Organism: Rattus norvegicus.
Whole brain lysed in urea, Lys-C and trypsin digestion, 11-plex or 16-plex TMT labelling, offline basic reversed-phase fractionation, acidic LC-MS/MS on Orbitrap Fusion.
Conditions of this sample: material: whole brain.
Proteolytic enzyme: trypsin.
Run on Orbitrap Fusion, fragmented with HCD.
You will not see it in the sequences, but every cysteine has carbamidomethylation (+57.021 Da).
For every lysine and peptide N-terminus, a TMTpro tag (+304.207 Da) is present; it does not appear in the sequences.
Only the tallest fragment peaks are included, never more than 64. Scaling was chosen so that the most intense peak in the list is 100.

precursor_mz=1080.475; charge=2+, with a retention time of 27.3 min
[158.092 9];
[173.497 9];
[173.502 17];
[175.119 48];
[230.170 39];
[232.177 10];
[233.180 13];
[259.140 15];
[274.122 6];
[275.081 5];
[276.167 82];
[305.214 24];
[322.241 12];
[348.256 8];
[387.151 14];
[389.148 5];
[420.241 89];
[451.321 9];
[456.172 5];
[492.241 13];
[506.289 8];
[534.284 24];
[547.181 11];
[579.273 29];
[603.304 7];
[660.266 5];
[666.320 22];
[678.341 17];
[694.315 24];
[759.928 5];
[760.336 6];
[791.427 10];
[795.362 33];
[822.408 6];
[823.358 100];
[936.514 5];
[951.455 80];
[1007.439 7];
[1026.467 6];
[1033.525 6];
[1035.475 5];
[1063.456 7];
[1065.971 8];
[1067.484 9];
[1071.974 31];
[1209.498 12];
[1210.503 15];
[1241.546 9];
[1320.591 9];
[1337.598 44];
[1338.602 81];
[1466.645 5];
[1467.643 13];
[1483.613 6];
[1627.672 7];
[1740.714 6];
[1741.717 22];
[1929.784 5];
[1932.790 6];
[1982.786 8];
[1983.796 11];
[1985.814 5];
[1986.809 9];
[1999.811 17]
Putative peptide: DNCEPSSDCLVSSETR (prob. 0.99)
Mods: only the fixed ones
Theoretical neutral mass: 2158.9432 Da
Share of listed intensity explained: 66%
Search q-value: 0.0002
From protein: Zinc finger FYVE domain-containing protein (Zfyve9, A6JYW0)
Protein's organism: Rattus norvegicus
Observed mass: 2158.935 Da
Fragment annotation:
175.12  y1
276.17  y2
492.24  y4
579.27  y5
678.34  y6
791.43  y7
951.46  y8
1337.60  y12
1466.65  y13
1740.71  y15
420.24  b1
534.28  b2
694.32  b3
823.36  b4
1007.44  b6
1209.50  b8
158.09  y1-NH3
259.14  y2-NH3
506.29  a2
666.32  a3
795.36  a4
1071.97  p-NH3(2+)
274.12  int(CL)
275.08  int(NC)
387.15  int(PSSD)
389.15  int(DCL)
547.18  int(PSSDC)
660.27  int(PSSDCL)
305.21  whole tag
1210.50  b8 iso1